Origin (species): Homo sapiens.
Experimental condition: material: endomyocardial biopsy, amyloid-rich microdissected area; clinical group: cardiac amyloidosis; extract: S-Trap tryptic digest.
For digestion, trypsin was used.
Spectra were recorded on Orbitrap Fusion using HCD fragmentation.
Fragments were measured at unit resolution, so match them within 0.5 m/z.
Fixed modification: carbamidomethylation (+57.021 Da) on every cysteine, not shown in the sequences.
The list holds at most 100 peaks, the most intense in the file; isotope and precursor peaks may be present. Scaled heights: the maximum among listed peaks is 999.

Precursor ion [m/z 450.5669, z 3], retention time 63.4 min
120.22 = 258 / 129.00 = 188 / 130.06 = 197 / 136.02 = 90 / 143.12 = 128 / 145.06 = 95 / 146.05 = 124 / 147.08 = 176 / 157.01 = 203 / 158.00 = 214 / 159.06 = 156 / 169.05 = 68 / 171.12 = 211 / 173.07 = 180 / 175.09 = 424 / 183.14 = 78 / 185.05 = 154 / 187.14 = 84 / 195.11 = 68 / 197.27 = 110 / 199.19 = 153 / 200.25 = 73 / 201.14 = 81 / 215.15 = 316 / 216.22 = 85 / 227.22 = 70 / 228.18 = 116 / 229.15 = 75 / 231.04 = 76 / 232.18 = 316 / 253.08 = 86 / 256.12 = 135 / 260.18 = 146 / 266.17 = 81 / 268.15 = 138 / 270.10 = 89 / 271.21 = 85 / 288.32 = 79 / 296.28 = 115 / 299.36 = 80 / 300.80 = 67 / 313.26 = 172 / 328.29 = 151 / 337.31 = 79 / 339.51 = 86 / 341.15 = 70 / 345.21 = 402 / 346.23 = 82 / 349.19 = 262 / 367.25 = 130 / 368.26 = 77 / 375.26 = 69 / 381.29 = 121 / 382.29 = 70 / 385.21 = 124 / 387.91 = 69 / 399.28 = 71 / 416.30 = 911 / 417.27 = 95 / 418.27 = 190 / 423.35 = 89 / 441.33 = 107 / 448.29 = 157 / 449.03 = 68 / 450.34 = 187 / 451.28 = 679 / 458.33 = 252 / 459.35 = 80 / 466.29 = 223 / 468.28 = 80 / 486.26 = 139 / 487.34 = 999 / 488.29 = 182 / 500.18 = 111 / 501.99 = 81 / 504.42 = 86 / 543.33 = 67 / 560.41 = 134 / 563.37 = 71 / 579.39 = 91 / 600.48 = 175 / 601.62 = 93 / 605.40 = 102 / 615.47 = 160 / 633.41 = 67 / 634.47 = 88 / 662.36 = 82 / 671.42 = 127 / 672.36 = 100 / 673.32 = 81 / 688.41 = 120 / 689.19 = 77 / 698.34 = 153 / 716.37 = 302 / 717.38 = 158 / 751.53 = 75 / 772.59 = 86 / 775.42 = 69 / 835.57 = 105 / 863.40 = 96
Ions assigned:
y1 +R: 175.09
y2 +G: 232.18
y3 +L: 345.21
y4 +A: 416.30
y5 +A: 487.34
y6 +F: 634.47
b2 +N[+0.9840]D: 231.04
b4 +LR: 500.18
b6 +DT: 716.37
b7 +F: 863.40
y2-17: 215.15
y4-17: 399.28
immonium F: 120.22
y4 iso1: 417.27
y5 iso1: 488.29
b6 iso1: 717.38
Peptide candidates: {"N[+0.9840]DLRDTFAALGR": "90%"}
Mods: deamidation on N1 | Chemical formula: C57H92N18O20 | Bond coverage: 8 of 11 | Stretches of unproven order: N1-D2, L3-R4, D5-T6